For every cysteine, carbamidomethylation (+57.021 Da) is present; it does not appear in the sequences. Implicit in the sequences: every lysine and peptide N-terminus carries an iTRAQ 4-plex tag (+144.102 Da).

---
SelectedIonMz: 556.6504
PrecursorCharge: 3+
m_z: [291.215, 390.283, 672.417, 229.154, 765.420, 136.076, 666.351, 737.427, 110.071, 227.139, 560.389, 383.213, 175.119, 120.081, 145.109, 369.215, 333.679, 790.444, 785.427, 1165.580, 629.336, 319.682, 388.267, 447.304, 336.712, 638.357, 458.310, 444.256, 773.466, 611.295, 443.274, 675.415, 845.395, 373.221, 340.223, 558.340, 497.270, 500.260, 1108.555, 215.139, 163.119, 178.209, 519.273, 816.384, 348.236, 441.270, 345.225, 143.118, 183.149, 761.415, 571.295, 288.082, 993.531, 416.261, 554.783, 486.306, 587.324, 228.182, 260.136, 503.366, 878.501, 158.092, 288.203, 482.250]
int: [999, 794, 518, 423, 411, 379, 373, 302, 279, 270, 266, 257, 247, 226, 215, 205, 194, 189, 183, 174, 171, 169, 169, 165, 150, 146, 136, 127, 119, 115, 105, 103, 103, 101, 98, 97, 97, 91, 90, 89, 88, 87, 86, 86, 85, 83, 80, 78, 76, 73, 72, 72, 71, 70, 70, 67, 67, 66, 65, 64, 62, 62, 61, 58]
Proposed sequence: RFSMVIDN(+0.98)GIVK (very high)
Mods: deamidation on N8
Chemical formula: C69[13C]6H126N18[15N]2O20S
Precursor error: -1.6 ppm
Intensity explained: 47%
From protein: Peroxiredoxin-5, mitochondrial (Prdx5, P99029)
Protein positions: 176-187
Organism: Mus musculus
Order not fixed by the main ion series: R1-M4
Ion assignments:
- immonium F, 120.081
- cleaved tag, 145.109
- internal DN(+0.98)G, 288.082
- y1, 291.215
- b4^2, 333.679
- b5^2, 383.213
- y2, 390.283
- b7^2, 497.270
- y3, 503.366
- b8^2, 554.783
- y4, 560.389
- a4, 638.357
- b4, 666.351
- y5, 675.415
- a5, 737.427
- b5, 765.420
- y6, 790.444
- b6, 878.501
- b7, 993.531
- b8, 1108.555
- b9, 1165.580

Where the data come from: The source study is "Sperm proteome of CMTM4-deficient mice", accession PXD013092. The material is from Mus musculus. Cmtm4 knockout mice made by CRISPR-Cas9 show male infertility. Sperm proteins from pooled knockout and wild-type mice were compared by iTRAQ-labelled quantitative proteomics. Sample details: material: sperm; itraq mix: Cmtm4 knockout and wild type. Digestion: trypsin. Recorded on Q Exactive.